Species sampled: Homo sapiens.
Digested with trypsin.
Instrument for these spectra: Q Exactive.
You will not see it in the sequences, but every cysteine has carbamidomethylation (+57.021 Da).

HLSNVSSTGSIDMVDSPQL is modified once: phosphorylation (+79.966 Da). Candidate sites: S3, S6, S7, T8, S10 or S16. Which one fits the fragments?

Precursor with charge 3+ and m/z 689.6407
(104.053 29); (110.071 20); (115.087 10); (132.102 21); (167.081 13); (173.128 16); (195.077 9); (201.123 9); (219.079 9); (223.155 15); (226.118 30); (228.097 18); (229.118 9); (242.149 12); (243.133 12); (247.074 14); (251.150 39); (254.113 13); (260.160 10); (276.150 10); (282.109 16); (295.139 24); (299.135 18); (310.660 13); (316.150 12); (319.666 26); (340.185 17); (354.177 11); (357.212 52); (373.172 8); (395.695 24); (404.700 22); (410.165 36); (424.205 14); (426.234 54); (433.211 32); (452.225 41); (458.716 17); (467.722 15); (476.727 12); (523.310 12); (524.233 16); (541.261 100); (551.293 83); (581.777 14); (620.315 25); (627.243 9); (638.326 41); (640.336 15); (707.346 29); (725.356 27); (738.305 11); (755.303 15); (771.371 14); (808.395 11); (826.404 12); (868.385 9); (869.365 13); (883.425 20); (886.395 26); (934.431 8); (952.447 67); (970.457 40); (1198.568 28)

The signal assigned to y6 at 738.305, b10 at 970.457 and b12 at 1198.568 is compatible with S16 and not with S10. The ion evidence from b9 at 883.425, b10 at 970.457 and b12 at 1198.568 matches a modified S16 and not a modification on T8. Checked against b7 at 725.356, b10 at 970.457 and b12 at 1198.568: S16 fits, no fit for S7. The site is S16, that is, HLSNVSSTGSIDMVDS(ph)PQL.

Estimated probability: 99%
What each peak is:
- M immonium, 104.053
- H immonium, 110.071
- y1, 132.102
- int. LS-CO, 173.128
- int. LS, 201.123
- int. DM-CO, 219.079
- a2, 223.155
- int. PQ, 226.118
- int. ID, 229.118
- y2-H2O, 242.149
- y2-NH3, 243.133
- int. DM, 247.074
- b2, 251.150
- y2, 260.160
- b5²⁺, 276.150
- b6-H2O²⁺, 310.660
- int. SID, 316.150
- b6²⁺, 319.666
- y3-NH3, 340.185
- b7-H2O²⁺, 354.177
- y3, 357.212
- int. GSID, 373.172
- b8-H2O²⁺, 404.700
- y4-H3PO4, 426.234
- b9-H2O²⁺, 433.211
- b4, 452.225
- b10-H2O²⁺, 476.727
- y5-H3PO4, 541.261
- b5, 551.293
- b6-H2O, 620.315
- b6, 638.326
- b7-H2O, 707.346
- b7, 725.356
- y6, 738.305
- y7-H3PO4, 771.371
- b8-H2O, 808.395
- b8, 826.404
- b9, 883.425
- y8-H3PO4, 886.395
- b10-H2O, 952.447
- b10, 970.457
- b12, 1198.568